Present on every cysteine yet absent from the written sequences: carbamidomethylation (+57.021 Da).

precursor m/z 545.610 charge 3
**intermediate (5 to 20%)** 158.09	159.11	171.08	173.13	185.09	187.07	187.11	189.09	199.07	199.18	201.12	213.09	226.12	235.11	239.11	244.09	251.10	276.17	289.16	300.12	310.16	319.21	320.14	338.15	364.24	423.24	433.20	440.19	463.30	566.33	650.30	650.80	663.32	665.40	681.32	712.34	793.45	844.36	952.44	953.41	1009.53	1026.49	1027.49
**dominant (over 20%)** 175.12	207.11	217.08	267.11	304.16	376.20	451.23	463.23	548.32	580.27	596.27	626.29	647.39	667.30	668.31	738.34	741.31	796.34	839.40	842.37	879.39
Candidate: ILHTTVQTDYSSNR
Posterior probability: 0.99
Not ruled out: none found
Modified residues: none
Molecular formula: C69H111N21O25
Matched intensity: 40%
Bond coverage: 10 of 13
Precursor neutral mass: 1633.808 Da
Residues whose order the peaks leave open: I1-H3
Marked peaks:
m/z 158.09: y1-NH3
m/z 175.12: y1
m/z 199.18: a2
m/z 289.16: y2
m/z 364.24: b3
m/z 376.20: y3
m/z 463.23: y4
m/z 548.32: b5-H2O
m/z 566.33: b5
m/z 626.29: y5
m/z 647.39: b6-H2O
m/z 665.40: b6
m/z 741.31: y6
m/z 793.45: b7
m/z 842.37: y7
m/z 953.41: y8-NH3
m/z 1009.53: b9
Another precursor seems to contribute: HEAIETDTAAYEER, 3+, precursor 545.58. Ions: b2 267.11, y2 304.16, b3 338.15, y3 433.20, b4 451.23, b5 580.27, y4 596.27, b6 681.32, y6 738.34, b7 796.34

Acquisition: Sample conditions: organism: Plasmodium falciparum; strain: NF54; extract: streptavidin pull-down of biotinylated proteins; method: nanoLC-MS/MS Orbitrap Exploris 480 DDA positive mode. Digestion was done with trypsin. Fragmentation mode: HCD.